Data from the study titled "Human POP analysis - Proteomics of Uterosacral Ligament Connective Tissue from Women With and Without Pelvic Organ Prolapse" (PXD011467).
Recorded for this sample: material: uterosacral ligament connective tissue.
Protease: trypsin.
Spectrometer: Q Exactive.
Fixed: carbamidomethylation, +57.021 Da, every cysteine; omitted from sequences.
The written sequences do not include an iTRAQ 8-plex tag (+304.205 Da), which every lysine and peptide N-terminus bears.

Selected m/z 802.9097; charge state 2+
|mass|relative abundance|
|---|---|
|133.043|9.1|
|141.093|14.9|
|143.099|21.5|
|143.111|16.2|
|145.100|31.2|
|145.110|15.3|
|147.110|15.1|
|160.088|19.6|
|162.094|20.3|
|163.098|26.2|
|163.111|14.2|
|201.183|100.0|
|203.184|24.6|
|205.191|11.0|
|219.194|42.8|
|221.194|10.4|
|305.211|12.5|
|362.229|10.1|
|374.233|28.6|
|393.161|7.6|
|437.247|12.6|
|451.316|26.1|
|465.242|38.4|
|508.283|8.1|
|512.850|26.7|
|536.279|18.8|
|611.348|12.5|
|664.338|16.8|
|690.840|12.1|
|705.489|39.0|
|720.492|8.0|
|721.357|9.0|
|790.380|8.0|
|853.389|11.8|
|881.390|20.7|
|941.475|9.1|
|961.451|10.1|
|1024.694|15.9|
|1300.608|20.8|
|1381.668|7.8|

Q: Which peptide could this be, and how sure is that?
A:
1. CAQGCICK (99%)

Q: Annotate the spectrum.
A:
133.043,imm. C(cam)
305.211,intact tag
437.247,a1
451.316,y1
465.242,b1
508.283,a2
536.279,b2
611.348,y2
664.338,b3
721.357,b4
853.389,a5
881.390,b5
941.475,y5

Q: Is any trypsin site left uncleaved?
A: Count: 0.